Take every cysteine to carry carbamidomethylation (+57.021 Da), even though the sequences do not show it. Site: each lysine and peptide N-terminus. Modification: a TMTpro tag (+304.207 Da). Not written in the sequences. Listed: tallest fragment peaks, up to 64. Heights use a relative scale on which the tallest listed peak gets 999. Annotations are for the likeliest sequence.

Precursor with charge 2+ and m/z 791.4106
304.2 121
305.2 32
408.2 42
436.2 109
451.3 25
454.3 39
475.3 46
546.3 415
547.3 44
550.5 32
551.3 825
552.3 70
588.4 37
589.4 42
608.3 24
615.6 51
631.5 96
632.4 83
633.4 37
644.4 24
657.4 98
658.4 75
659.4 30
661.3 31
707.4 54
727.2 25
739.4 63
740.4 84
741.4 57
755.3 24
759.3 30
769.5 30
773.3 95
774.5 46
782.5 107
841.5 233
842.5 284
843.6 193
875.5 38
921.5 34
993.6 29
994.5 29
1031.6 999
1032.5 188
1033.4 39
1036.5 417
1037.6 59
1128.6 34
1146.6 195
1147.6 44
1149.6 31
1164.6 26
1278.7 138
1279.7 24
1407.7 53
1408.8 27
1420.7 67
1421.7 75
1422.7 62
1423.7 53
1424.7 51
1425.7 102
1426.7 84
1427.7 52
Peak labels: 304.2 [y2 +ER], 546.3 [y4 +LE], 661.3 [y5 +D], 875.5 [y7 +TL], 1031.6 [y9 +GV], 1146.6 [y10 +N(deam)], 436.2 [b1 +M], 551.3 [b2 +N(deam)], 608.3 [b3 +G], 707.4 [b4 +V], 921.5 [b6 +TL], 1036.5 [b7 +D], 1149.6 [b8 +L], 1278.7 [b9 +E], 1407.7 [b10 +E], 644.4 [y5-NH3], 1128.6 [y10-H2O], 408.2 [a1], 782.5 [prec-H2O(2+)], 547.3 [y4 isotope], 552.3 [b2 isotope], 1032.5 [y9 isotope], 1037.6 [b7 isotope], 1147.6 [y10 isotope], 1279.7 [b9 isotope], 1408.8 [b10 isotope]
Peptide matches:
#1 MN(deam)GVTLDLEER - 0.99
Molecular formula: C60[13C]7H113N15[15N]2O24S
Intensity explained: 62%
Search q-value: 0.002
Source protein: Contactin associated protein 2 (Cntnap2, A0A8I6GH02)
Location: 942-952
Taxon: Rattus norvegicus
Neutral mass: 1580.807 Da

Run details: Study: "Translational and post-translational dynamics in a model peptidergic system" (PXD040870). The sample was taken from Rattus norvegicus. Conditions of this sample: strain: Sprague Dawley; material: supraoptic nucleus (neuronal cell bodies); group: treatments mixed within TMT plex: control and 48 h water deprivation; fraction: 13. Proteins were cut into peptides with trypsin. MS/MS on Orbitrap Fusion Lumos, fragmentation by CID. Fragments were measured at unit resolution, so match them within 0.5 m/z.